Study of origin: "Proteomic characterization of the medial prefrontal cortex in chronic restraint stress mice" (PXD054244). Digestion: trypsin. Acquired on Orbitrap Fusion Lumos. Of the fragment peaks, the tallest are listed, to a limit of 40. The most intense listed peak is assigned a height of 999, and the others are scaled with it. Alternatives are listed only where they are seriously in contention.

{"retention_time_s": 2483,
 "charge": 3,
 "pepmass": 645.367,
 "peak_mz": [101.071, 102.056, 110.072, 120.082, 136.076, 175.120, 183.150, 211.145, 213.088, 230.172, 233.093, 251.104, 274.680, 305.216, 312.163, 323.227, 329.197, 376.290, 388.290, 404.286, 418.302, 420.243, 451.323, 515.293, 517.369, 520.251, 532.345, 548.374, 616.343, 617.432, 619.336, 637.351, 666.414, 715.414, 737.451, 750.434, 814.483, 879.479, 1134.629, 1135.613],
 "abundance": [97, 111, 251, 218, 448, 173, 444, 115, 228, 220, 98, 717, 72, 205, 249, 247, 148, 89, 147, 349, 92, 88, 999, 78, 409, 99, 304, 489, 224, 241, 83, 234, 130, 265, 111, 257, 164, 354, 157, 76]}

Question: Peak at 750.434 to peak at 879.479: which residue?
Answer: For a gap of 129.045, the match is glutamate (E), with residue mass 129.043.

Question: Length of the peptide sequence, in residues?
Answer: Its length is 16 residues.

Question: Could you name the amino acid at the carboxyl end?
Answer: Arginine, symbol R.

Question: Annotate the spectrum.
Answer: 101.07 Imm-Q | 102.06 Imm-E | 175.12 y1 | 305.22 cleaved tag | 329.20 y3 | 515.29 y5 | 616.34 y6 | 619.34 b4-18 | 637.35 b4 | 715.41 y7 | 750.43 b5 | 814.48 y8 | 879.48 b6

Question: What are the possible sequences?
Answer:
* [TMTpro]-TSSGLELQVVTSVPGR - 90%

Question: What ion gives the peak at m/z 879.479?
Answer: Peak m/z 879.479 -> b6: the first 6 residues (TSSGLE), charge 1+.

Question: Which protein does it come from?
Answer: Glutathione reductase, mitochondrial (Gsr, P47791), residues 279 to 294.

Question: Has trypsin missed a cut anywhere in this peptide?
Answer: Missed sites: 0.